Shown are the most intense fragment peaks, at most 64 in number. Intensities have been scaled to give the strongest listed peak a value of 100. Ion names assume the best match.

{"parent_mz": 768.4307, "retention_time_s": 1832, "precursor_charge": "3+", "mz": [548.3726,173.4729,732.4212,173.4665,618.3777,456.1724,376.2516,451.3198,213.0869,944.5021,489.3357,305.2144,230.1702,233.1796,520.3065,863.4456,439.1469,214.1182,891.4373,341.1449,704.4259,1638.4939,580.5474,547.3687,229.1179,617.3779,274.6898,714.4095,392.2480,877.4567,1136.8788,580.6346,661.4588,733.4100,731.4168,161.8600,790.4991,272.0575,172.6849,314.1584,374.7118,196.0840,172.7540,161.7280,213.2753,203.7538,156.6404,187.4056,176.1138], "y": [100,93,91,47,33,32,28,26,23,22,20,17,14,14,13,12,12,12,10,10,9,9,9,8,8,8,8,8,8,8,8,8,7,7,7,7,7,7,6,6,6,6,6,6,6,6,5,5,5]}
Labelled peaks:
451.3198 → y1
548.3726 → y2
274.6898 → y2(2+)
661.4588 → y3
790.4991 → y4
376.2516 → b1
489.3357 → b2
618.3777 → b3
732.4212 → b4
944.5021 → b6
714.4095 → b4-H2O
704.4259 → a4
213.0869 → int PD
214.1182 → int NV
229.1179 → int DL
341.1449 → int ENP
456.1724 → int ENPD
305.2144 → tag ion
First choice: (itraq8)-ALENPDQDLNVELPK(itraq8)
Confidence: high
PTMs: an iTRAQ 8-plex tag on the N-terminus and an iTRAQ 8-plex tag on K15; Chemical formula: C87[13C]14H167N25[15N]2O33; Precursor mass error: +3.2 ppm; Share of listed intensity explained: 55%; Backbone bonds with an ion: 9 of 14; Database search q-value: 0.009; Protein: H/ACA ribonucleoprotein complex non-core subunit NAF1 (NAF1, P53919); Location: 9-23; Neutral mass: 2302.270 Da

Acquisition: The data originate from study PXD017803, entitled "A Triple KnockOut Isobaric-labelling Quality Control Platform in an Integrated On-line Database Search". The analysed material came from Saccharomyces cerevisiae. Digest: trypsin. How were the ions fragmented? By HCD.